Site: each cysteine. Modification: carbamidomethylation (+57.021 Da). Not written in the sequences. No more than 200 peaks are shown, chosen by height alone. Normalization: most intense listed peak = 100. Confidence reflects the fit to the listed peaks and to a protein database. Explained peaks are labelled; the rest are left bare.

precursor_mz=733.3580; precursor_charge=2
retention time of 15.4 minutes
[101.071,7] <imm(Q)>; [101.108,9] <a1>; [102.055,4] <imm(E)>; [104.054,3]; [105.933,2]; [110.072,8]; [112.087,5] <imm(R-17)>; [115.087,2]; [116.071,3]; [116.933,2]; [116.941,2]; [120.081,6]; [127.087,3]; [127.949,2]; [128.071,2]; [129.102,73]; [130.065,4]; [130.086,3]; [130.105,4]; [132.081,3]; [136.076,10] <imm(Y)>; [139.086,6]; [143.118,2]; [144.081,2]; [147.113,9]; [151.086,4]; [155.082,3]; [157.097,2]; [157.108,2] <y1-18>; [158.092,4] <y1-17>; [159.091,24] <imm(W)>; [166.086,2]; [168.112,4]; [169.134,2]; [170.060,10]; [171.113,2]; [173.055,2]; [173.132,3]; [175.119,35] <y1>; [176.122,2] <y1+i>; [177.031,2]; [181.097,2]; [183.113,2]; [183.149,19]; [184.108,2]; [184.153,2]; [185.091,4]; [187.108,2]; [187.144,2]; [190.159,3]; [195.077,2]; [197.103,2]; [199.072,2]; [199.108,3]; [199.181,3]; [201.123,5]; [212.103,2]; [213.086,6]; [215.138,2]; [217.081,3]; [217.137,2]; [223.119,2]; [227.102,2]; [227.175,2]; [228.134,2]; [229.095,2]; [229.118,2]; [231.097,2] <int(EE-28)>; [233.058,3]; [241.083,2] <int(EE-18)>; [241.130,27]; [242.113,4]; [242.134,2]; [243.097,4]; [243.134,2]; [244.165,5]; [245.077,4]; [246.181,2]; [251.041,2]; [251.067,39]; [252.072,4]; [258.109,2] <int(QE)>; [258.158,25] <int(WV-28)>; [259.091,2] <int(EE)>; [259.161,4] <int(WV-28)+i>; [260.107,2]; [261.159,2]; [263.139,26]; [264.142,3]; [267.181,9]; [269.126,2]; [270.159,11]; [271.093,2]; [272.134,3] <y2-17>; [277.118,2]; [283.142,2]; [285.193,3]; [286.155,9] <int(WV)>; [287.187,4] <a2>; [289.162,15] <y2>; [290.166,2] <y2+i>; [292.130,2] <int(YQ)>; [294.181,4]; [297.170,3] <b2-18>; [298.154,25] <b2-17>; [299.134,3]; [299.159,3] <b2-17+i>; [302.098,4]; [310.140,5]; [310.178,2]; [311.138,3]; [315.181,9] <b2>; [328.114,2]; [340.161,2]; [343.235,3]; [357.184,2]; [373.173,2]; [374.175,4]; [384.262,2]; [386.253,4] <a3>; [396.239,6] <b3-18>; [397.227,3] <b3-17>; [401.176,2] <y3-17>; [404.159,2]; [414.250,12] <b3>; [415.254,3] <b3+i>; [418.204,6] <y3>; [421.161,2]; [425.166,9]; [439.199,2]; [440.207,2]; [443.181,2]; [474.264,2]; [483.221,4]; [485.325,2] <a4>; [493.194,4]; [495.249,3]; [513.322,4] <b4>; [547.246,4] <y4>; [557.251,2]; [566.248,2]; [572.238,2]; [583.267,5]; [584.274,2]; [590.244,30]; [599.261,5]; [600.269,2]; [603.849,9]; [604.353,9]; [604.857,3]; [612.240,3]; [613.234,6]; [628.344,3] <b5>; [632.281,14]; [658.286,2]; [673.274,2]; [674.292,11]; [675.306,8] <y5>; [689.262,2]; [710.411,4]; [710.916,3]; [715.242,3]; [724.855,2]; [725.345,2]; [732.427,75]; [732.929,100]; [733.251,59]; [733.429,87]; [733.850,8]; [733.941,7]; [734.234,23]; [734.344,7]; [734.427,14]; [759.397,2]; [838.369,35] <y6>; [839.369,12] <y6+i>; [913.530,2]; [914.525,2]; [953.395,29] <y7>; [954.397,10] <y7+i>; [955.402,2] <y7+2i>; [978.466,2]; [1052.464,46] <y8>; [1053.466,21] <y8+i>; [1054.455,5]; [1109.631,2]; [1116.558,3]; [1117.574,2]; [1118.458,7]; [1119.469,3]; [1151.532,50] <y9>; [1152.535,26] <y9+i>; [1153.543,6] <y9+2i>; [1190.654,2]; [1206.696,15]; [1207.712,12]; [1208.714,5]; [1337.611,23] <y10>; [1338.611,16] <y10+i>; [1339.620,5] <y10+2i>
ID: KWVVDYQEENR
Confidence in the match: 99%
Mods: none
Monoisotopic mass: 1464.6997 Da
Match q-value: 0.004
Measured neutral mass: 1464.701 Da

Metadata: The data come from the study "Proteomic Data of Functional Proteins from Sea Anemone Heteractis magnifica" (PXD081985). Conditions of this sample: organism: Heteractis magnifica; material: tentacle tissue. The proteins underwent trypsin digestion. Note that the data were acquired on Q Exactive with HCD fragmentation.